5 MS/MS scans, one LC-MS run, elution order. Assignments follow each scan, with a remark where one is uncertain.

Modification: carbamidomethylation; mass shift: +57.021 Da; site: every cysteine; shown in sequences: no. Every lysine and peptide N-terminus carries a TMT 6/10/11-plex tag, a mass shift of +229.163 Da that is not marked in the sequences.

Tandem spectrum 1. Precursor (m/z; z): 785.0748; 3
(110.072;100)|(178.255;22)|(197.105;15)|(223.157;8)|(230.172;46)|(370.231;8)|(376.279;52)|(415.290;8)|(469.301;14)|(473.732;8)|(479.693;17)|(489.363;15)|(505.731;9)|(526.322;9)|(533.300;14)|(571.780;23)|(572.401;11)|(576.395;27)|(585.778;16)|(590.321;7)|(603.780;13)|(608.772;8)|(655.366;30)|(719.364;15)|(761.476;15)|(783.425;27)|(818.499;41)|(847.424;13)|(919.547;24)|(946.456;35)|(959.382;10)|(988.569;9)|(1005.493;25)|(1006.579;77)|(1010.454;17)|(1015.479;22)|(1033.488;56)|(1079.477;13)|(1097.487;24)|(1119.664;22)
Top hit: M(ox)GVGEQM(diox)SHISTGGGASLK 0.90
Error: +8.8 ppm
Intensity explained: 78%
Backbone bonds with an ion: 14 of 18
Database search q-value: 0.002
Organism: Desulfitobacterium hafniense
Interpreted peaks: 110.07 imm H | 230.17 tag ion | 370.23 b2-CH4SO | 376.28 y1 | 469.30 b3-CH4SO | 489.36 y2 | 526.32 b4-CH4SO | 533.30 b3 | 576.40 y3 | 590.32 b4 | 608.77 b9-H2O^2 | 655.37 b5-CH4SO | 719.36 b5 | 761.48 y6 | 783.43 b6-CH4SO | 818.50 y7 | 847.42 b6 | 919.55 y8 | 946.46 b7-CH4SO | 988.57 y9-H2O | 1006.58 y9 | 1010.45 b7 | 1033.49 b8-CH4SO | 1079.48 b8-H2O | 1097.49 b8 | 1119.66 y10

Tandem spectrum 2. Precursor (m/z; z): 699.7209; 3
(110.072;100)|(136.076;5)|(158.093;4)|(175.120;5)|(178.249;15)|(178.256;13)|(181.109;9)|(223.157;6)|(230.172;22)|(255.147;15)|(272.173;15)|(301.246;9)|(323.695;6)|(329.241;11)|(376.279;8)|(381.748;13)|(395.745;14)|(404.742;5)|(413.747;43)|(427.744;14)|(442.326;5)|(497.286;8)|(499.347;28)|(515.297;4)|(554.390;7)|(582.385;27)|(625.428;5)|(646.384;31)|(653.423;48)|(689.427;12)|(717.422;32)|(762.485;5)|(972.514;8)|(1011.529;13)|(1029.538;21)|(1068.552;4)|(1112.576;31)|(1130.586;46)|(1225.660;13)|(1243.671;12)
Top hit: unknown

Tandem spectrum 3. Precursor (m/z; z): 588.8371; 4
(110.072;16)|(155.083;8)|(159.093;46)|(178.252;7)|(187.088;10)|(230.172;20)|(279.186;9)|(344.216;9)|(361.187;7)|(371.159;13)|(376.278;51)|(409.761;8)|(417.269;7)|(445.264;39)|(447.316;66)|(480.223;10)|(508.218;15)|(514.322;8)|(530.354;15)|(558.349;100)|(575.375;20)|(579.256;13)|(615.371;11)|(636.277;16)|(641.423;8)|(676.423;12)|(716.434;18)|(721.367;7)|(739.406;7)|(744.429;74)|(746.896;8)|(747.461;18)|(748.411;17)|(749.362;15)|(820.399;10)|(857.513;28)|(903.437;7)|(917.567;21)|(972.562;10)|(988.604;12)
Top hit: NTLWLPGTDHAGIATQAK 0.99
Error: +8.1 ppm
Intensity explained: 82%
Backbone bonds with an ion: 13 of 17
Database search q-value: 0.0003
Organism: Desulfitobacterium hafniense
Interpreted peaks: 110.07 imm H | 155.08 int PG | 159.09 imm W | 230.17 tag ion | 344.22 b1 | 371.16 int PGTD | 376.28 y1 | 417.27 a2 | 445.26 b2 | 447.32 y2 | 508.22 int PGTDH | 530.35 a3 | 558.35 b3 | 575.38 y3 | 579.26 int PGTDHA | 676.42 y4 | 716.43 a4 | 739.41 y13-H2O^2 | 744.43 b4 | 746.90 b12^2 | 747.46 y5 | 748.41 y13^2 | 857.51 b5 | 917.57 y7 | 988.60 y8

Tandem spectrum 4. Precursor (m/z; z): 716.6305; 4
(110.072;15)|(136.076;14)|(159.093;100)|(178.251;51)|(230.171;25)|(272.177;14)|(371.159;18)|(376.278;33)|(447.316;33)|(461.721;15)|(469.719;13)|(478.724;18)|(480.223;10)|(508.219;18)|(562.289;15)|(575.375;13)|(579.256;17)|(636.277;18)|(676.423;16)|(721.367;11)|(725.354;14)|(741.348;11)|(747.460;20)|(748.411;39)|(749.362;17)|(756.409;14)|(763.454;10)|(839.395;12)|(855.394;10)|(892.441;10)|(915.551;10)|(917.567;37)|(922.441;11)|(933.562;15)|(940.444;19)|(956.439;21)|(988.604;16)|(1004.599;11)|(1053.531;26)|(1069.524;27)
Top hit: M(diox)QGYNTLWLPGTDHAGIATQAK 0.85; something unlisted 0.15
Error: +6.6 ppm
Intensity explained: 59%
Backbone bonds with an ion: 12 of 21
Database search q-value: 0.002
Organism: Desulfitobacterium hafniense
Interpreted peaks: 110.07 imm H | 136.08 imm Y | 159.09 imm W | 230.17 tag ion | 371.16 int PGTD | 376.28 y1 | 447.32 y2 | 508.22 int PGTDH | 575.38 y3 | 579.26 int PGTDHA | 676.42 y4 | 741.35 b4 | 747.46 y5 | 748.41 y13^2 | 855.39 b5 | 917.57 y7 | 956.44 b6 | 988.60 y8 | 1069.52 b7

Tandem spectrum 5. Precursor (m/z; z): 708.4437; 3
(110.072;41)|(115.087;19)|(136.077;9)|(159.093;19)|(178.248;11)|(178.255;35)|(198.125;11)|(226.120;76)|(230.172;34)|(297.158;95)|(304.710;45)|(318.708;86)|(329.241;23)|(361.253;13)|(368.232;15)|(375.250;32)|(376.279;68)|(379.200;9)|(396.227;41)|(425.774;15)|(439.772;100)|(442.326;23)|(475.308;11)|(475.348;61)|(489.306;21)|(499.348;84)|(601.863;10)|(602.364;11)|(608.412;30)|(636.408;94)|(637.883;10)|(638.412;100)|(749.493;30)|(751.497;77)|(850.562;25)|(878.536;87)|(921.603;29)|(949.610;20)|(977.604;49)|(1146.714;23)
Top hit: VIGHLEVPQAVIYVK 0.99
Error: +8.1 ppm
Intensity explained: 87%
Backbone bonds with an ion: 13 of 14
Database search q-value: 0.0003
Organism: Desulfitobacterium hafniense
Interpreted peaks: 110.07 imm H | 136.08 imm Y | 198.13 int PQ-CO | 226.12 int PQ | 230.17 tag ion | 297.16 int PQA | 318.71 b4^2 | 329.24 b1 | 375.25 b5^2 | 376.28 y1 | 396.23 int VPQA | 439.77 b6^2 | 442.33 b2 | 475.35 y2 | 489.31 b7^2 | 499.35 b3 | 601.86 b9^2 | 602.36 b9^2 isotope | 608.41 a4 | 636.41 b4 | 638.41 y3 | 749.49 b5 | 751.50 y4 | 850.56 y5 | 878.54 b6 | 921.60 y6 | 949.61 a7 | 977.60 b7 | 1146.71 y8

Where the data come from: Sample organism: Desulfitobacterium hafniense DCB-2. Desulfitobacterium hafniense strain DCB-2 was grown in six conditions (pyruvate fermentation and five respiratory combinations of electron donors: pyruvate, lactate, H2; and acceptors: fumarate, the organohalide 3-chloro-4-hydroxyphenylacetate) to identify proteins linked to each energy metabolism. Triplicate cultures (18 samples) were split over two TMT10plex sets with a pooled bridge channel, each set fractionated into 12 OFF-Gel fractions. Sample details: strain: DCB-2; material: cells; extract: OFF-Gel peptide fraction; fraction: 09. Proteins were cut into peptides with trypsin. Fragmentation by HCD; spectra measured on Orbitrap Fusion Lumos.